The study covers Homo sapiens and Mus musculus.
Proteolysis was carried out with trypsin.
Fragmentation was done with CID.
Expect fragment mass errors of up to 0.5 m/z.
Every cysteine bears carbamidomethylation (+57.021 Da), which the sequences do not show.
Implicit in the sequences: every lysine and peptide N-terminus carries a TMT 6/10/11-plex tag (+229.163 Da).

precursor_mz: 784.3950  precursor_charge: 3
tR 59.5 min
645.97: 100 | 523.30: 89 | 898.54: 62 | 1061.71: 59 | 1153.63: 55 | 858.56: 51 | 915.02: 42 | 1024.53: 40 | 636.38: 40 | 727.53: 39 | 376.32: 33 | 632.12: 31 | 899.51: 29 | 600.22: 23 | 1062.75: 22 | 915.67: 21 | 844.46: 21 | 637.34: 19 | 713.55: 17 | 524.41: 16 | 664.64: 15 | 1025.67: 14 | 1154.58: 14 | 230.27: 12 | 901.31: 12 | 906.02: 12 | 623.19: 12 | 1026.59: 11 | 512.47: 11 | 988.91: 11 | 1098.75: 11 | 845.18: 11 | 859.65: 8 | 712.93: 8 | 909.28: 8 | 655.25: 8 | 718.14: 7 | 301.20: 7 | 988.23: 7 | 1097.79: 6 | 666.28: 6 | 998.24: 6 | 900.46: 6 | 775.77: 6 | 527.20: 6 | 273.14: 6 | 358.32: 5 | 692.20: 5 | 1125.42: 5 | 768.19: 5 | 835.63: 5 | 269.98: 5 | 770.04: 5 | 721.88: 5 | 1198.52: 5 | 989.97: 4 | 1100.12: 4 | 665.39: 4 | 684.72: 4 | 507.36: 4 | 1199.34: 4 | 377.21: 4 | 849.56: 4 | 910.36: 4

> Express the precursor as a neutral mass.
Take the m/z, subtract 1.00728, multiply what remains by 3, and you get 2350.163 Da.

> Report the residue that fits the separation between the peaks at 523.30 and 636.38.
Delta = 113.08; match: leucine or isoleucine (L/I) (residue mass 113.08).

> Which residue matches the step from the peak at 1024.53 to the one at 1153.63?
That is a gap of 129.10, so it matches glutamate (E) (residue mass 129.04).

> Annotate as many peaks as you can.
273.14 (a1) | 301.20 (b1) | 376.32 (y1) | 377.21 (y1 M+1) | 512.47 (b4) | 523.30 (y2) | 524.41 (y2 M+1) | 600.22 (y7++) | 636.38 (y3) | 637.34 (y3 M+1) | 645.97 (b11++) | 664.64 (y8++) | 666.28 (b6) | 712.93 (y9-H2O++) | 721.88 (y9++) | 727.53 (b12++) | 849.56 (b14-H2O++) | 858.56 (b14++) | 898.54 (y5) | 899.51 (y5 M+1) | 906.02 (b15-H2O++) | 915.02 (b15++) | 1024.53 (b9) | 1025.67 (b9 M+1) | 1061.71 (y6) | 1062.75 (y6 M+1) | 1153.63 (b10) | 1154.58 (b10 M+1) | 1198.52 (y7) | 1199.34 (y7 M+1)

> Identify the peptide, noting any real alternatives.
AGPGPGDQDEHYDFLFK [99%]

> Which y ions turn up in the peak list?
y1, y2, y3, y5, y6, y7, y8 and y9.